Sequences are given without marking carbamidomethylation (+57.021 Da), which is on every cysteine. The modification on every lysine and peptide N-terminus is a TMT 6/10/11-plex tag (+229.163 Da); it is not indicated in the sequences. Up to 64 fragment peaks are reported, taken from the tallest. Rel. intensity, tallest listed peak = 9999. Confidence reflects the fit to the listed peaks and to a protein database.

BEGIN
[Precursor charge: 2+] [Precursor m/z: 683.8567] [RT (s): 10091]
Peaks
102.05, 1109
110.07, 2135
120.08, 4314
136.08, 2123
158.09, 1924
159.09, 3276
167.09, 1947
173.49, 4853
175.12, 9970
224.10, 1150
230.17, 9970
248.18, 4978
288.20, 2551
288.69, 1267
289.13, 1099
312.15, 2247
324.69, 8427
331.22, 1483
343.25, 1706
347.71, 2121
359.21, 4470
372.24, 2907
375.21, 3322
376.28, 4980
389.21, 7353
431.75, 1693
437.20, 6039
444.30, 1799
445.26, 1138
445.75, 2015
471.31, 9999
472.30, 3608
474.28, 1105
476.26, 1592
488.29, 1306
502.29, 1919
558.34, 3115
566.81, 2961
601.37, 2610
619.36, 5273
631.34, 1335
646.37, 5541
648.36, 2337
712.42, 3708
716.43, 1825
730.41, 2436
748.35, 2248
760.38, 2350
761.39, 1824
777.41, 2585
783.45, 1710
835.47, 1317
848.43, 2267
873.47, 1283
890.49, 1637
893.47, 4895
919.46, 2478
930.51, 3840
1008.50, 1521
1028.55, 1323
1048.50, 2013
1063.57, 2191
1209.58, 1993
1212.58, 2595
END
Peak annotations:
y1 175.12
y3 437.20
y6 748.35
y8 1008.50
b1 359.21
b2 472.30
b3 619.36
b6 930.51
y1-NH3 158.09
y2-NH3 289.13
a1 331.22
a2 444.30
internal-PVD 312.15
Imm-E 102.05
Imm-F 120.08
intact tag 230.17
Proposed peptides:
- ELFPVDMMR 0.99
PTMs: only the fixed ones | Formula: C58[13C]4H100N13[15N]O16S2 | Intensity explained: 31% | Bonds covered: 5 of 8 | From protein: Isobutyryl-CoA dehydrogenase, mitochondrial (ACAD8, A0A8D1AWR9) | Protein positions: 71-79 | Species: Sus scrofa | Precursor neutral mass: 1365.699 Da | Order not shown by the fragments: P4-D6
Probable second peptide in the scan: RFDEILEASDGIMVAR (3+, m/z 684.36): y4 476.26, y6 646.37, b3 648.36, y7 761.39, b4 777.41, y8 848.43, b5 890.49, y9 919.46, y10 1048.50

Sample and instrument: The sample under study is from Sus scrofa domesticus. Sample conditions: strain: Large White; material: myocardial tissue. Proteolytic enzyme: trypsin. How were the spectra acquired? On Orbitrap Fusion, using HCD.